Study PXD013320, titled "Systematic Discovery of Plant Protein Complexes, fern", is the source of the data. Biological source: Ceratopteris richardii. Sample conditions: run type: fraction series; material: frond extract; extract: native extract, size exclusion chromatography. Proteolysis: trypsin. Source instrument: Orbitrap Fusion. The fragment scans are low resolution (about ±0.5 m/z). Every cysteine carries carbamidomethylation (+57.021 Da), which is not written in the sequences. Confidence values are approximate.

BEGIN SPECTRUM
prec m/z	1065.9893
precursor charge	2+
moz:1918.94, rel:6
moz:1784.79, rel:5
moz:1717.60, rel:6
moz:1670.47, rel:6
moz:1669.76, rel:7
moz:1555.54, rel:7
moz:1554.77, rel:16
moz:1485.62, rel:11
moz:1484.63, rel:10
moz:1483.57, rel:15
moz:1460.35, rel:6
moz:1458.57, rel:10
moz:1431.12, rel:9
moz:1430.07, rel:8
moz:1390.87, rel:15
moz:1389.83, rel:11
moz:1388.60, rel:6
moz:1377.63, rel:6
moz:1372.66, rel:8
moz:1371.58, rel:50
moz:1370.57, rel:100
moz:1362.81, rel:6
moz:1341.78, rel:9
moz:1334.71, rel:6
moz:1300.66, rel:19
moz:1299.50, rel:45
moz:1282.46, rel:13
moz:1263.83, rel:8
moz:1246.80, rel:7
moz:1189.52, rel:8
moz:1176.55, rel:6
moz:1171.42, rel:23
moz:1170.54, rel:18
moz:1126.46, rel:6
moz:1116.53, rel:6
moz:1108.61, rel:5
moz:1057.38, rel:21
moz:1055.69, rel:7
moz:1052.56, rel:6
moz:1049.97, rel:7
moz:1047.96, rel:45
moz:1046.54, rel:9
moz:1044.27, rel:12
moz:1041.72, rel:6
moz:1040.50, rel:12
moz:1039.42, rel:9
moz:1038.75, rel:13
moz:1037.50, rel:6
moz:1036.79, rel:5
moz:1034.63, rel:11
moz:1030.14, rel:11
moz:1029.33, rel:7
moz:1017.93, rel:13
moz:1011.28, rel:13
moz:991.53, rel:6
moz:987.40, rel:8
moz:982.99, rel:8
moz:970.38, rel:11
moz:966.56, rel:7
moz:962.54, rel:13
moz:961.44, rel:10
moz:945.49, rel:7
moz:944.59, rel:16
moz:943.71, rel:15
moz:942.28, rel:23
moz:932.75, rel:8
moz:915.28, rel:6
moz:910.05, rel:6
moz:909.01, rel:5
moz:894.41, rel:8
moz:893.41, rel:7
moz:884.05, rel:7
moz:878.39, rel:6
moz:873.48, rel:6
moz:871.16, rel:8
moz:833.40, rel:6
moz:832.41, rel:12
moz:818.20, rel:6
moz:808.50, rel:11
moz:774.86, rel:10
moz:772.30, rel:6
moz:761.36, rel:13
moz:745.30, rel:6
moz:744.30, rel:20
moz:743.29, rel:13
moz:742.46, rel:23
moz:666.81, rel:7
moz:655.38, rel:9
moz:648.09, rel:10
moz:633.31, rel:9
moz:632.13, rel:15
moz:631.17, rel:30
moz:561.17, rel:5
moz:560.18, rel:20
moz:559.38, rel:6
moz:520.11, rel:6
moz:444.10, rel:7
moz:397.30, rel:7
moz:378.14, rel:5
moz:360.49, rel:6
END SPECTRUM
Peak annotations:
* 397.30 = y3
* 444.10 = b4-H2O
* 560.18 = b5-NH3
* 561.17 = b5-NH3 M+1
* 631.17 = b6-NH3
* 632.13 = b6-NH3 M+1
* 648.09 = b6
* 655.38 = y5
* 742.46 = y6 or y13²⁺
* 744.30 = b7-NH3
* 745.30 = b7-NH3 M+1
* 761.36 = b7
* 832.41 = b8
* 833.40 = b8 M+1
* 942.28 = y8
* 961.44 = b9
* 966.56 = y17²⁺
* 1039.42 = y9-H2O
* 1170.54 = y10
* 1171.42 = b11-H2O
* 1189.52 = b11
* 1282.46 = y11-NH3
* 1299.50 = y11
* 1300.66 = y11 M+1
* 1370.57 = y12
* 1371.58 = y12 M+1
* 1389.83 = b13
* 1458.57 = b14-H2O
* 1483.57 = y13
* 1484.63 = y13 M+1
* 1554.77 = y14
* 1669.76 = y15
* 1717.60 = b16-NH3
* 1784.79 = y16
Plausible peptides: {"QAFDDAIAELDSLSEESYK": "99%"}
Mods: none
Mass error: -0.0 ppm
From protein: 14-3-3 domain-containing protein (KP509_22G004100, A0A8T2S5G4)
Species: Ceratopteris richardii
Observed mass: 2129.964 Da